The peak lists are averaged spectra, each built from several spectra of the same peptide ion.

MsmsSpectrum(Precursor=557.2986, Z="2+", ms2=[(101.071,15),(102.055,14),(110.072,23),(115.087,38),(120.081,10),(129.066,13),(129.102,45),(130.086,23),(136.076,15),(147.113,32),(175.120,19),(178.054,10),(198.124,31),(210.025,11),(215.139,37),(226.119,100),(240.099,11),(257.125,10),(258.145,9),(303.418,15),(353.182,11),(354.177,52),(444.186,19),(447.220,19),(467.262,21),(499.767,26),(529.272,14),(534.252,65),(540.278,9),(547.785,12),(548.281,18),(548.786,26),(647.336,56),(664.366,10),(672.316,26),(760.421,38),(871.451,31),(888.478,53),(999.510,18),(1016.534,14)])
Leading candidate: PQQIISGNEK
Match confidence: confident
Mods: none
Chemical formula: C47H80N14O17
Theoretical neutral mass: 1112.5826 Da
Share of listed intensity explained: 68%
From protein: Glycine--tRNA ligase beta subunit (glyS, P00961)
Location: 312-321
Ion assignments: 226.119 b2; 534.252 y5; 647.336 y6; 888.478 y8; 354.177 b3; 129.102 y1-H2O; 760.421 y7; 147.113 y1; 871.451 y8-NH3; 198.124 a2; 499.767 y9-H2O++; 548.786 parent-NH3++; 130.086 y1-NH3; 467.262 b4; 447.220 y4; 999.510 y9-NH3; 101.071 Q immonium; 1016.534 y9; 102.055 E immonium; 257.125 QQ internal; 258.145 y2-H2O

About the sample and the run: Species sampled: Escherichia coli. Dissociation method: HCD.